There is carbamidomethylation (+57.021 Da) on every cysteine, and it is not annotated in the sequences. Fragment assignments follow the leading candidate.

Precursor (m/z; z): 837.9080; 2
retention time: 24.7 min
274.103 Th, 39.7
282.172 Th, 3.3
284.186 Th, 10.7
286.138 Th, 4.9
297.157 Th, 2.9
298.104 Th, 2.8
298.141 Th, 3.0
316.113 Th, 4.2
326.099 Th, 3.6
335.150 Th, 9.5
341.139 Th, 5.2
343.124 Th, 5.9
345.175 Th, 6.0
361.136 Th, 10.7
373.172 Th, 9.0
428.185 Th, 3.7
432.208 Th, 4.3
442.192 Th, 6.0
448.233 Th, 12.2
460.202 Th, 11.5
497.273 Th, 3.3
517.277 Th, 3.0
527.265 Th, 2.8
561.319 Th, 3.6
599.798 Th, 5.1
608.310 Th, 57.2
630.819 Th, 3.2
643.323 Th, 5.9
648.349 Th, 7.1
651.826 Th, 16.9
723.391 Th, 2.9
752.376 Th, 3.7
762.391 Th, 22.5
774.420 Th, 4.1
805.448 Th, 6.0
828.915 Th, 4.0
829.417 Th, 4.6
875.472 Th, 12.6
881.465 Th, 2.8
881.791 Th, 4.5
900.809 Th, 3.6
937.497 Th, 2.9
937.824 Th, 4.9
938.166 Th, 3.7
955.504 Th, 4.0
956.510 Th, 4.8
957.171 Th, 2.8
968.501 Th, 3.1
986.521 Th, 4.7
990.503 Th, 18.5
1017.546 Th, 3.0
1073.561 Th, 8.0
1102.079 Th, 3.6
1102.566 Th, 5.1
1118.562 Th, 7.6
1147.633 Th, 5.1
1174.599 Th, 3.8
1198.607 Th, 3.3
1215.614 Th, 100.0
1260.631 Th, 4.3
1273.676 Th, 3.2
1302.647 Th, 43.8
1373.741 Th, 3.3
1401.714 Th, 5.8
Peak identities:
335.15 → y2 +CR
448.23 → y3 +I
561.32 → y4 +I
648.35 → y5 +S
762.39 → y6 +N
875.47 → y7 +I
990.50 → y8 +D
1118.56 → y9 +Q
1215.61 → y10 +P
608.31 → y10²⁺
1302.65 → y11 +S
651.83 → y11²⁺
1401.71 → y12 +V
274.10 → b3 +SGE
373.17 → b4 +V
460.20 → b5 +S
599.80 → y10-NH3²⁺
442.19 → b5-H2O
345.18 → a4
432.21 → a5
286.14 → int GEV
Sequences that fit: {"SGEVSPQDINSIICR": "65%", "SGEVSPQDINSLICR": "35%"}
I/L variants: identical fragment masses.
Neutral mass: 1673.801 Da

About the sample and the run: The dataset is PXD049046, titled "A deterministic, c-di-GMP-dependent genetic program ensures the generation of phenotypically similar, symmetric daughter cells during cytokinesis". Source species: Myxococcus xanthus. Experimental condition: material: cells; treatment: biotin 100 µM and cephalexin 35 µg/ml; time: 4 h; medium: 1% CTT liquid medium; extract: streptavidin enrichment of biotinylated proteins, on-bead tryptic digest. The peptides result from digestion with trypsin. The instrument was Orbitrap Exploris 480, and the fragmentation method was HCD.